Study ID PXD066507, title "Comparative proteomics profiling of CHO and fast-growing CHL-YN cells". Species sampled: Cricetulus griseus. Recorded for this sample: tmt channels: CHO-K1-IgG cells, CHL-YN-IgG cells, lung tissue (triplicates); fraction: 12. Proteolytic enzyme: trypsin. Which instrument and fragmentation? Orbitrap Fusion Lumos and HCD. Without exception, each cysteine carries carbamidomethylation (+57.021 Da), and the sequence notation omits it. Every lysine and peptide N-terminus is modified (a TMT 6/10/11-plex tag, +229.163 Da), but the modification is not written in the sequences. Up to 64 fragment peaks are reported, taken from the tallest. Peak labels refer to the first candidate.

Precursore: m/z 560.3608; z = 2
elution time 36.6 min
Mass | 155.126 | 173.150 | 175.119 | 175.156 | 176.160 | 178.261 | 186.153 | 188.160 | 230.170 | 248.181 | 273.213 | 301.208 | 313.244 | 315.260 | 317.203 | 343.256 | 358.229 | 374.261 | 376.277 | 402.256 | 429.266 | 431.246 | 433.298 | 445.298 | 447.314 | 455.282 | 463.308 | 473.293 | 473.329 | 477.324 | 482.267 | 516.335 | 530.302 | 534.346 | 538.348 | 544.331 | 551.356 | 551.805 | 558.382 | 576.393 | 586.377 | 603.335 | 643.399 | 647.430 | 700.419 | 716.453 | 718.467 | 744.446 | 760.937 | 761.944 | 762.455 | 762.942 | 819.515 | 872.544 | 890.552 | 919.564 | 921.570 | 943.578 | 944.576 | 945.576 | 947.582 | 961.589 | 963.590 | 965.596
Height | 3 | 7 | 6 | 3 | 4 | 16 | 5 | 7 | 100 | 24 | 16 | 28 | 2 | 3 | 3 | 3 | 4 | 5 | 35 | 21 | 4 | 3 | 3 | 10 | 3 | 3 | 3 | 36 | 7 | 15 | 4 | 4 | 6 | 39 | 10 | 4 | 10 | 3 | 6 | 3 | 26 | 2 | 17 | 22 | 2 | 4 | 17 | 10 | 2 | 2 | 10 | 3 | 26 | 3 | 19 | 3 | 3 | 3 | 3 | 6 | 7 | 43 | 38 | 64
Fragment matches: 376.277 y1 +K, 477.324 y2 +T, 534.346 y3 +G, 647.430 y4 +L, 718.467 y5 +A, 819.515 y6 +T, 301.208 b1 +A, 402.256 b2 +T, 473.293 b3 +A, 586.377 b4 +L, 643.399 b5 +G, 744.446 b6 +T, 516.335 y3-H2O, 455.282 b3-H2O, 273.213 a1, 374.261 a2, 445.298 a3, 558.382 a4, 716.453 a6, 551.356 parent-H2O++, 230.170 tag ion
Assignment: ATALGTK (prob. 99%)
PTMs: only the fixed ones | Chemical formula: C44[13C]8H92N10[15N]2O14 | Precursor mass error: +0.5 ppm | Cleavages seen: 6 of 6 | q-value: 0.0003 | Precursor neutral mass: 1118.707 Da | Order taken from the database: none